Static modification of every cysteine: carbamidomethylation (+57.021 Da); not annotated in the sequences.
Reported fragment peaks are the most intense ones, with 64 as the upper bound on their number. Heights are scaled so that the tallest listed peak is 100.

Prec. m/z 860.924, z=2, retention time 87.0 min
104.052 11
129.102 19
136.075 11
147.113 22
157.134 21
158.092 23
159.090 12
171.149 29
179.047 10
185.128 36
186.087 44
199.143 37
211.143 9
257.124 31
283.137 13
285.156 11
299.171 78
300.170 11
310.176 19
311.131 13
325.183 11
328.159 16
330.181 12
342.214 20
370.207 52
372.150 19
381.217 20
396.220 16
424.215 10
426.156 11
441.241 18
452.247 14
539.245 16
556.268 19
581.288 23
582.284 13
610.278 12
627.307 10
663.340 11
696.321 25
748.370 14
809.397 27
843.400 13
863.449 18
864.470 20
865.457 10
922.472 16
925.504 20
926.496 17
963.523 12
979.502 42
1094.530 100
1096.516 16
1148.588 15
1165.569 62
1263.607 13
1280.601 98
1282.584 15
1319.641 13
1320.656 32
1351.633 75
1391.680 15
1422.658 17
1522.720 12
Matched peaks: 147.113 = y1, 310.176 = y2, 381.217 = y3, 452.247 = y4, 581.288 = y5, 696.321 = y6, 809.397 = y7, 922.472 = y8, 979.502 = y9, 1094.530 = y10, 1165.569 = y11, 1280.601 = y12, 1351.633 = y13, 1422.658 = y14, 185.128 = b2, 299.171 = b3, 370.207 = b4, 441.241 = b5, 556.268 = b6, 627.307 = b7, 129.102 = y1-H2O, 424.215 = b5-NH3, 539.245 = b6-NH3, 610.278 = b7-NH3, 157.134 = a2, 342.214 = a4, 158.092 = int(AN-CO), 186.087 = int(AN), 257.124 = int(ANA), 328.159 = int(ANAA), 372.150 = int(NAAD), 136.075 = immonium Y
Ranked matches:
1. LANAADADGLLDEAAYK: near certain
Elemental formula: C74H117N19O28 | Matched intensity: 68% | Bonds covered: 15 of 16 | Source protein: Glycine cleavage system H protein (gcvH, A0A4R0BR04) | Protein's organism: Rhizobium leguminosarum

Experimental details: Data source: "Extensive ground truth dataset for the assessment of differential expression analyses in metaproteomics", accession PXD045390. Protease: trypsin. Fragment spectra were generated by HCD and measured on Orbitrap Exploris 480.